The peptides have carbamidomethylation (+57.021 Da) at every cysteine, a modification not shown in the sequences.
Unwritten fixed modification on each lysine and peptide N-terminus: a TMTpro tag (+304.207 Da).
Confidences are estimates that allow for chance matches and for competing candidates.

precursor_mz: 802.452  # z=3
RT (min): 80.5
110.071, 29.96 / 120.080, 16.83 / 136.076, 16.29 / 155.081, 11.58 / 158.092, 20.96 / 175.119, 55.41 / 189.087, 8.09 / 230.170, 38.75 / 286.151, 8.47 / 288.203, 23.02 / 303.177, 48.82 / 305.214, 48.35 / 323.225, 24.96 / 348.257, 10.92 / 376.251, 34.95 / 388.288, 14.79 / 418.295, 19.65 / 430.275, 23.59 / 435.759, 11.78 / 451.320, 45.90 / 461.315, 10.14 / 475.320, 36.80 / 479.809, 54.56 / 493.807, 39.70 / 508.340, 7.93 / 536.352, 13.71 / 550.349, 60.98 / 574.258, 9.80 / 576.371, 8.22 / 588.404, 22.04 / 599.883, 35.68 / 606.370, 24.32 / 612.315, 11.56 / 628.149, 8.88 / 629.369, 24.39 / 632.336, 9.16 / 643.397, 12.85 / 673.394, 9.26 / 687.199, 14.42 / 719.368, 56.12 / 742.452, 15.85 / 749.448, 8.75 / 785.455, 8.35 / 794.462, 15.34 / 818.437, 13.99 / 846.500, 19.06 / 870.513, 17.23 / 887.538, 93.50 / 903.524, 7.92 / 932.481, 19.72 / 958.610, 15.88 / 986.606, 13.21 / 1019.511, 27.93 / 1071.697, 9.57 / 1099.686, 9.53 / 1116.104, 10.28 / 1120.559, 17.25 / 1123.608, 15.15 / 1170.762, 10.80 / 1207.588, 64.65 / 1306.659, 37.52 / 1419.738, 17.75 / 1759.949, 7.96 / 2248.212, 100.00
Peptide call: RQGIQVLVSTSNVSSLEGAR
Confidence: near certain, 99%
Alternative assignments: n/a
Bond coverage: 14 of 19; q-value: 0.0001; Protein match: Fatty acid synthase (Fasn, P19096); Taxon: Mus musculus; Neutral mass: 2404.334 Da
Fragment annotation: 887.538 (b5); 1207.588 (y12); 550.349 (b7^2+); 719.368 (y7); 175.119 (y1); 303.177 (y3); 305.214 (cleaved tag); 493.807 (b6^2+); 1306.659 (y13); 599.883 (b8^2+); 1019.511 (y10); 629.369 (b3-NH3); 158.092 (y1-NH3); 932.481 (y9); 1419.738 (y14); 1120.559 (y11); 870.513 (b5-NH3); 958.610 (a6); 742.452 (b4-NH3); 794.462 (b12^2+); 818.437 (y8); 986.606 (b6); 643.397 (b9^2+); 435.759 (b5-NH3^2+); 461.315 (b1); 1071.697 (a7); 1099.686 (b7); 632.336 (y6); 286.151 (y3-NH3); 785.455 (b12-H2O^2+); 189.087 (internal ST); 1759.949 (y17)
Looks chimeric with: AVILGPPGSGK (2+), giving 451.320 (y1); 475.320 (b2); 508.340 (y2); 588.404 (b3); 749.448 (y5); 846.500 (y6); 903.524 (y7)

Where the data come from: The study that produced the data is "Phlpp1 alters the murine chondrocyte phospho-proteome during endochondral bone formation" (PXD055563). Sample: Mus musculus. The sample: material: chondrocytes; extract: total protein (unenriched); fraction: 07. The proteins underwent trypsin digestion. Mass spectrometer used: Orbitrap Fusion Lumos.